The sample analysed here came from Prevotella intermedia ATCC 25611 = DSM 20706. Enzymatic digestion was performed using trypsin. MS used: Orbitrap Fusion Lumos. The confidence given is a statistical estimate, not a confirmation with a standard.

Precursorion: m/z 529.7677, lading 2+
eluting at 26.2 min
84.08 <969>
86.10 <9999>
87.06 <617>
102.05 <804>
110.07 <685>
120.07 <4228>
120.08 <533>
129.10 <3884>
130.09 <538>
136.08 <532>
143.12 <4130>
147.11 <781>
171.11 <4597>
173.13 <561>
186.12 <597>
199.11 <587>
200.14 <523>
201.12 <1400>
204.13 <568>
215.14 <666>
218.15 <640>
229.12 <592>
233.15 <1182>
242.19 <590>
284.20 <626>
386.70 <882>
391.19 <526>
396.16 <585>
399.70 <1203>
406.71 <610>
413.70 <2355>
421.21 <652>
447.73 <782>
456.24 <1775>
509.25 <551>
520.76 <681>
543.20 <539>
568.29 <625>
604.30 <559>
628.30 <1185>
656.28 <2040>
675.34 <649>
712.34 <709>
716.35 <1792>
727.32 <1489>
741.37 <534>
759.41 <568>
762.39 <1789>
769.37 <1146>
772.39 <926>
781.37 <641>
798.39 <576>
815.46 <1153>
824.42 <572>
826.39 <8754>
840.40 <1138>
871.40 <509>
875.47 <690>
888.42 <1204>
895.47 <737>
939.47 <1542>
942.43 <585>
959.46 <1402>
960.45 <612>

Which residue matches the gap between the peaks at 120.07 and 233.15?
With a residue mass of 113.08, leucine or isoleucine (L/I) matches the gap of 113.08.

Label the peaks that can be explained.
120.07 (y1), 233.15 (y2), 628.30 (y6), 888.42 (y8), 959.46 (y9), 171.11 (b2), 284.20 (b3), 568.29 (b5), 712.34 (b7), 826.39 (b8), 413.70 (b8^2), 939.47 (b9), 102.05 (y1-H2O), 215.14 (y2-H2O), 824.42 (y8-CH4SO), 871.40 (y8-NH3), 895.47 (y9-CH4SO), 942.43 (y9-NH3), 762.39 (b8-CH4SO), 875.47 (b9-CH4SO), 143.12 (a2), 798.39 (a8), 520.76 (precursor-H2O^2), 396.16 (internal HSGN), 86.10 (imm(L/I)), 87.06 (imm(N)), 110.07 (imm(H))

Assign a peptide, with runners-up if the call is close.
VALM[Oxidation]HSGNLT 98%